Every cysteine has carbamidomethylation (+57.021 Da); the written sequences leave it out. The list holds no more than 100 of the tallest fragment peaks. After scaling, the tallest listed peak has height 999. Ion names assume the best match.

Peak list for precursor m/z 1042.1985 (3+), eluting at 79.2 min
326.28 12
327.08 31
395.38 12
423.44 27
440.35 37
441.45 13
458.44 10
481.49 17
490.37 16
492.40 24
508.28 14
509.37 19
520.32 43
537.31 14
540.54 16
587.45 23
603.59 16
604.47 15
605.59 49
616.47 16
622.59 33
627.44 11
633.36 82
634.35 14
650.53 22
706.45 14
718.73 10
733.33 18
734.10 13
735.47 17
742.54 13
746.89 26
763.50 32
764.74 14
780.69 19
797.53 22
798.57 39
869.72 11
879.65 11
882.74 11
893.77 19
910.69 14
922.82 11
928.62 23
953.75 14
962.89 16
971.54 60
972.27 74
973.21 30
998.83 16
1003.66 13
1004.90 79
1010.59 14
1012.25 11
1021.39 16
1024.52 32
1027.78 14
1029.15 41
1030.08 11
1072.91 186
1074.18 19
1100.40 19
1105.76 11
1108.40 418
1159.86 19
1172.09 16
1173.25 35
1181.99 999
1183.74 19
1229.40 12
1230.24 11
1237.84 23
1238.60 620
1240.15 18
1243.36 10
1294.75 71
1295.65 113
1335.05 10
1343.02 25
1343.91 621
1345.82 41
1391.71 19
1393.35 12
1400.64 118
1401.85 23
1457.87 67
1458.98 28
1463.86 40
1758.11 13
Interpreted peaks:
587.45 → y(5)
971.54 → y(16)^2
1029.15 → y(17)^2
1072.91 → y(18)^2
1108.40 → y(19)^2
1181.99 → y(20)^2
1238.60 → y(21)^2
1294.75 → y(22)^2
1457.87 → y(25)^2
650.53 → b(6)
763.50 → b(7)
327.08 → y(3)-18
520.32 → b(5)-17
633.36 → b(6)-17
1400.64 → y(24)^2 or b(13)-17
634.35 → b(6)-17 isotope
Peptide candidates:
  LPDNPIIFASDSFLELTEYSREEILGR [confident]
Modified residues: none
Molecular formula: C141H218N34O46
Monoisotopic mass: 3123.5764 Da
Share of listed intensity explained: 57%
Bonds covered: 9 of 26
Measured neutral mass: 3123.574 Da
Residues whose order the peaks leave open: L1-P2, D3-P5, S12-E22, E23-R27

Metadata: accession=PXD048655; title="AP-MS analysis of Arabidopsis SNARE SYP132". This one is from Arabidopsis thaliana. Conditions of this sample: material: plasma membrane fraction, GFP-trap co-immunoprecipitate. Proteins were digested with trypsin. These are CID spectra acquired on LTQ Orbitrap Elite. Expect fragment mass errors of up to 0.5 m/z.